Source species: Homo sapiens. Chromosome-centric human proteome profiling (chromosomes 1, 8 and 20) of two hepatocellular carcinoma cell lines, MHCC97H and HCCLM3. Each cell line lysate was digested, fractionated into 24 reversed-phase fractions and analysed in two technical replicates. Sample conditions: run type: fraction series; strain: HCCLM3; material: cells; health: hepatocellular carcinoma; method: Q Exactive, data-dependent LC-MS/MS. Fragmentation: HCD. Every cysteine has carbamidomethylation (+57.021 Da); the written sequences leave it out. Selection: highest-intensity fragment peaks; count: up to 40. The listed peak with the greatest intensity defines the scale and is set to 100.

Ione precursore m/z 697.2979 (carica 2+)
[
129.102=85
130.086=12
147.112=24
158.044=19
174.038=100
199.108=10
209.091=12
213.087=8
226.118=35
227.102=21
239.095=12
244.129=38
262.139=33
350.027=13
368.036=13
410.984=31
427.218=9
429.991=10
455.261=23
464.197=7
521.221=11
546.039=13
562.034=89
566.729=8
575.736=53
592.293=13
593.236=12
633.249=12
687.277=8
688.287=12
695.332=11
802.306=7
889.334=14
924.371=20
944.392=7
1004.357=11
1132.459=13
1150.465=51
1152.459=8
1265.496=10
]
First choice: KDPEGCDKSDDK [almost certain]
PTMs: only the fixed ones; Calculated mass: 1392.5827 Da; Mass error: -1.1 ppm; Share of listed intensity explained: 53%; Protein: Nuclear factor NF-kappa-B p105 subunit (NFKB1, P19838); Protein positions: 441-452; Observed mass: 1392.581 Da
Assigned peaks:
ion	m/z
y1-H2O	129.102
y1-NH3	130.086
y1	147.112
internal-DP	213.087
b2-H2O	226.118
b2-NH3	227.102
b2	244.129
y2	262.139
y4	464.197
b10²⁺	566.729
y10²⁺	575.736
y5	592.293
y11²⁺	633.249
b6	687.277
precursor-H2O²⁺	688.287
b7	802.306
y8	924.371
b10	1132.459
y10	1150.465
y11	1265.496